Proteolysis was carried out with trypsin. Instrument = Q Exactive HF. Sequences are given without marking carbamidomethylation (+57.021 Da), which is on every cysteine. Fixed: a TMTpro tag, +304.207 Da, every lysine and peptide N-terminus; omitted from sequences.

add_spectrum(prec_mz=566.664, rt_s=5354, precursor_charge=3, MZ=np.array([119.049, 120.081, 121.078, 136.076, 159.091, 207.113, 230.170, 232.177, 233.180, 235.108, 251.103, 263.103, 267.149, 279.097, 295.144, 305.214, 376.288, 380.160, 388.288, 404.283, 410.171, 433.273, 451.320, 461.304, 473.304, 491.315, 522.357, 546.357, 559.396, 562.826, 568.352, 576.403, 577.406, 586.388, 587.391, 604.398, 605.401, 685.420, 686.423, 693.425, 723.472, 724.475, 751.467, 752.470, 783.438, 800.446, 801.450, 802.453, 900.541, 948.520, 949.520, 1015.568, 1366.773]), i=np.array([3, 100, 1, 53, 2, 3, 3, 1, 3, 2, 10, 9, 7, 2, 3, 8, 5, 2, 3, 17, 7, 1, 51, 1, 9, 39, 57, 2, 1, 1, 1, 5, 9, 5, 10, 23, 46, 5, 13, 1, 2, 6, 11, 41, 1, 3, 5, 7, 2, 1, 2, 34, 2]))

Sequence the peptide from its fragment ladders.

At charge 3+, a precursor m/z of 566.664 gives a neutral mass of 1696.970 Da.

y fragments, read from the C-terminus, starting with one water and one proton (19.018):
y1 451.320: +432.302 = K(+304.21)
y2 522.357: +71.037 = A
y3 685.420: +163.063 = Y
y4 800.446: +115.026 = D
How far from the last y ion to MH+? 897.53 = residues not identified by this step

b series | from N-terminus | start H+ (1.007):
b1 404.283: +403.276 = V with the terminal +304.21
b2 491.315: +87.032 = S
b3 604.398: +113.083 = L/I
b4 751.467: +147.069 = F

b 751.467 plus y 800.446 differs from the neutral mass plus two protons by 147.07 = F

The peptide that matches is VSIFFDYAK, with a calculated mass of 1696.969 Da. The steps do not tell L from I, so the letters chosen there are not shown by the ladders.

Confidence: 99%
Ion assignments: F immonium (120.081) | y2 (522.357) | Y immonium (136.076) | y1 (451.320) | b2 (491.315) | b3 (604.398) | b1 (404.283) | b4 (751.467) | internal-DY-CO (251.103) | internal-FD (263.103) | b2-H2O (473.304) | whole tag (305.214) | internal-FFD (410.171) | internal-FF-CO (267.149) | b3-H2O (586.388) | y3 (685.420) | a3 (576.403) | a1 (376.288) | internal-FF (295.144) | internal-YA-CO (207.113) | y4 (800.446) | internal-YA (235.108) | internal-DY (279.097) | a4 (723.472)